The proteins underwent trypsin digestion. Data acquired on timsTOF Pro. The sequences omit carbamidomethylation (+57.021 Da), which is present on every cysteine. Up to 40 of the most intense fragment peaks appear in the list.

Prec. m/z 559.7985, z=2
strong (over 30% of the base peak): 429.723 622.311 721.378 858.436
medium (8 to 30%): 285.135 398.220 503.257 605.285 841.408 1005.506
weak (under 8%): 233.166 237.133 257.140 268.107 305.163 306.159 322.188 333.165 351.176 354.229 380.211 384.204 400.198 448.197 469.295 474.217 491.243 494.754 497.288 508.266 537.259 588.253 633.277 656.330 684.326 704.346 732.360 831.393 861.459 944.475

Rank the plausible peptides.
IFHVNWFR
Confidence in the match: firm, 99%
Alternative assignments: none close

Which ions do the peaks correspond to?
m/z 322.188: y2
m/z 508.266: y3
m/z 622.311: y4
m/z 721.378: y5
m/z 858.436: y6
m/z 429.723: y6^2
m/z 1005.506: y7
m/z 503.257: y7^2
m/z 398.220: b3
m/z 497.288: b4
m/z 944.475: b7
m/z 305.163: y2-NH3
m/z 491.243: y3-NH3
m/z 605.285: y4-NH3
m/z 704.346: y5-NH3
m/z 841.408: y6-NH3
m/z 380.211: b3-H2O
m/z 233.166: a2
m/z 469.295: a4
m/z 237.133: internal HV
m/z 257.140: internal FH-CO
m/z 285.135: internal FH
m/z 351.176: internal HVN
m/z 384.204: internal FHV
m/z 400.198: internal VNW
m/z 448.197: internal NWF
m/z 537.259: internal HVNW

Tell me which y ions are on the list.
y2, y3, y4, y5, y6 and y7.

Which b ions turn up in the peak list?
b3, b4 and b7.